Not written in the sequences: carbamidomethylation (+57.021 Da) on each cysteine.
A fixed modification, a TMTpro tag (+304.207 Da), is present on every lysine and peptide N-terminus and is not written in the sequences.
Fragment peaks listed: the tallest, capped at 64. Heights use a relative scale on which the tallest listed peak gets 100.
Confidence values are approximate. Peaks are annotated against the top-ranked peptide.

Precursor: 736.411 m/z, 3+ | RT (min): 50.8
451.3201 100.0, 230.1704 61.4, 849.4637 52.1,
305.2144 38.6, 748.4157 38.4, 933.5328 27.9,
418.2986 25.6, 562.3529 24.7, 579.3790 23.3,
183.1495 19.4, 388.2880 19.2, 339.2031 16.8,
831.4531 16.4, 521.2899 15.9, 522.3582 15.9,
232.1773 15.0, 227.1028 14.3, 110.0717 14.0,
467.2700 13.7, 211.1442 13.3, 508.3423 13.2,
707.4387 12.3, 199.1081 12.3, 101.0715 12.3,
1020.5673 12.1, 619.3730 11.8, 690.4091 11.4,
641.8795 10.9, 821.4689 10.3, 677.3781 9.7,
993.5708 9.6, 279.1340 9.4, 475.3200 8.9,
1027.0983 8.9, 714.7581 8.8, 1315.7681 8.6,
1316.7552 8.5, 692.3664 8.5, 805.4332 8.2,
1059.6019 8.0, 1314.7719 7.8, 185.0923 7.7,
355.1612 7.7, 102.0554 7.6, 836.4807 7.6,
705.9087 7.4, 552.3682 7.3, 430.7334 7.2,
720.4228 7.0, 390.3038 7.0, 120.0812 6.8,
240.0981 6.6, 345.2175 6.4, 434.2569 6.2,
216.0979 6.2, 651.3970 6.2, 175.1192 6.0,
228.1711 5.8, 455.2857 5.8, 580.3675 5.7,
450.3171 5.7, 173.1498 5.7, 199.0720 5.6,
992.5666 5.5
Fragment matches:
- 451.3201: y1+
- 579.3790: y2+
- 707.4387: y3+
- 836.4807: y4+
- 933.5328: y5+
- 467.2700: y5++
- 1020.5673: y6+
- 418.2986: b1+
- 475.3200: b2+
- 562.3529: b3+
- 619.3730: b4+
- 748.4157: b5+
- 849.4637: b6+
- 1059.6019: b8+
- 690.4091: y3-NH3+
- 831.4531: b6-H2O+
- 390.3038: a1+
- 720.4228: a5+
- 821.4689: a6+
- 183.1495: internal PL-CO
- 185.0923: internal SP
- 199.1081: internal TP
- 211.1442: internal PL
- 216.0979: internal QS
- 227.1028: internal PE
- 339.2031: internal PLQ
- 355.1612: internal PEQ
- 101.0715: immonium Q
- 102.0554: immonium E
- 305.2144: cleaved tag
Proposed sequence: LGSGETPLQSPEQQK
P(correct): 99%
Other contenders: none close
Modifications: only the fixed ones

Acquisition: The biological material was derived from Arabidopsis thaliana. The study asks how autophagy contributes to acquired thermotolerance in Arabidopsis lacking the HSP70 co-chaperone FES1a. atg7 and atg7 fes1a seedlings were heat-acclimated, exposed to lethal heat stress and allowed to recover for 24 h, with unstressed seedlings as controls, in three biological replicates. Proteomes were compared by TMT quantitative proteomics. Nine-day-old seedlings were lysed in SDT buffer, digested with trypsin by FASP, and 100 µg peptides per sample were TMT-labelled. The pooled peptides were fractionated and analysed by LC-MS/MS on a Q Exactive HF. Conditions of this sample: material: seedlings; medium: MS solid medium. Proteins were cut into peptides with trypsin. Instrument and fragmentation method: Q Exactive HF, HCD.